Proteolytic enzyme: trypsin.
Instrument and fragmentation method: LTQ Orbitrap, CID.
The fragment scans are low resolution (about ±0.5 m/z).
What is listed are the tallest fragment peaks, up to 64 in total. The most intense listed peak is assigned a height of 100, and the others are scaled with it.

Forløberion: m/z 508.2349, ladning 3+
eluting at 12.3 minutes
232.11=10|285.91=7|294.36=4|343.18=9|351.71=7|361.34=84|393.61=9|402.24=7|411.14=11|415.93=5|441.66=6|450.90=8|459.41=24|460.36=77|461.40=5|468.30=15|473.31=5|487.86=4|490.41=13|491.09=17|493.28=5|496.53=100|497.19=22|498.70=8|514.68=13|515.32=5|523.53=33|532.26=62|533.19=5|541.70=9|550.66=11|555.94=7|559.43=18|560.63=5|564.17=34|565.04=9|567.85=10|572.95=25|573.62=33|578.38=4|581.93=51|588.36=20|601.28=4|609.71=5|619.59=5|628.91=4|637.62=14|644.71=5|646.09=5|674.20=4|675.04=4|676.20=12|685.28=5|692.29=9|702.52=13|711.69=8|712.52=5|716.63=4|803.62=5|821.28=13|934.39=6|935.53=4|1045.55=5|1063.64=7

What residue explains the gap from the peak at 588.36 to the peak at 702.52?
Peak-to-peak difference 114.16; matches asparagine (N), residue mass 114.04.

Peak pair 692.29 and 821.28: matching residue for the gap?
It works out to 128.99, which fits glutamate (E) (residue mass 129.04).

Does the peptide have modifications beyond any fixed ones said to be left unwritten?
Nope.

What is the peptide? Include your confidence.
EREYNENQVEGR
Certainty: very strong, 99%

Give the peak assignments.
ion	m/z
y2	232.11
y6++	351.71
y3	361.34
b6++	411.14
b7-H2O++ or y11-H2O+++	459.41
y4	460.36
y4 M+1	461.40
b7++	468.30
y8++	473.31
b8-H2O++	523.53
b8++	532.26
b9-H2O++	572.95
b4	578.38
b9++	581.93
y5	588.36
y10++	619.59
b10-H2O++	637.62
b11++	675.04
b5	692.29
y6	702.52
b6	821.28
b8-H2O	1045.55
b8	1063.64